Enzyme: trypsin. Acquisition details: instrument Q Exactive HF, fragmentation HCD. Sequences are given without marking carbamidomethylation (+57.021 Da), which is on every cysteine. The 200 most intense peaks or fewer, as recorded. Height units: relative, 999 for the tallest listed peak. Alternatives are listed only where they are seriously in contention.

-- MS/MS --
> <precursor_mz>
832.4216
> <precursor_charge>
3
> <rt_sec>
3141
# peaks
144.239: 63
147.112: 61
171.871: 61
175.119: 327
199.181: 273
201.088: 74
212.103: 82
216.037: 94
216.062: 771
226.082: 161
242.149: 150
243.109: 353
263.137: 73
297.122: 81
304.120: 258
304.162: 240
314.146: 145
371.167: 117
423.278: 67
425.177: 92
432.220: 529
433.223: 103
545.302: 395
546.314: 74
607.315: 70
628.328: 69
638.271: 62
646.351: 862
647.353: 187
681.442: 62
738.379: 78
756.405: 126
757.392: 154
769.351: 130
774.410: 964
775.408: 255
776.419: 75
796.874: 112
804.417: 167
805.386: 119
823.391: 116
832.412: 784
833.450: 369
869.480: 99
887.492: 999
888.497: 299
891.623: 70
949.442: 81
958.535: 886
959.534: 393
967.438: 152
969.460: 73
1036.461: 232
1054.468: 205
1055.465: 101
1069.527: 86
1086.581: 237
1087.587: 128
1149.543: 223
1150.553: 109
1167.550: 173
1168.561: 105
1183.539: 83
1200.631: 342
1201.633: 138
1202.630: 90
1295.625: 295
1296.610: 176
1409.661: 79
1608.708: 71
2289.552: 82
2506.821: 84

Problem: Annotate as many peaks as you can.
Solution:
y7: 887.492
y6: 774.410
y8: 958.535
y5: 646.351
y3: 432.220
y4: 545.302
y8 M+1: 959.534
int(QN): 243.109
y10: 1200.631
y1: 175.119
y7 M+1: 888.497
b12: 1295.625
a2: 199.181
y6 M+1: 775.408
y2: 304.162
y9: 1086.581
b10-H2O: 1036.461
b11-H2O: 1149.543
b10: 1054.468
y5 M+1: 647.353
b11: 1167.550
y6-NH3: 757.392
b9: 967.438
int(IQ): 242.149
int(NQA): 314.146
y10 M+1: 1201.633
b14^2: 769.351
y9 M+1: 1087.587
y6-H2O: 756.405
b7-H2O: 805.386
int(QNQ): 371.167
b7: 823.391
b11-H2O M+1: 1150.553
b11 M+1: 1168.561
y3 M+1: 433.223
b10 M+1: 1055.465
y7-H2O: 869.480
y10 M+2: 1202.630
b9-H2O: 949.442
b13: 1409.661
y6 M+2: 776.419
b5: 607.315
y5-H2O: 628.328

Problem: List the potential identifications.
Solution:
1. IIQDHSEGSSLQNQALQTLQER, probability 0.99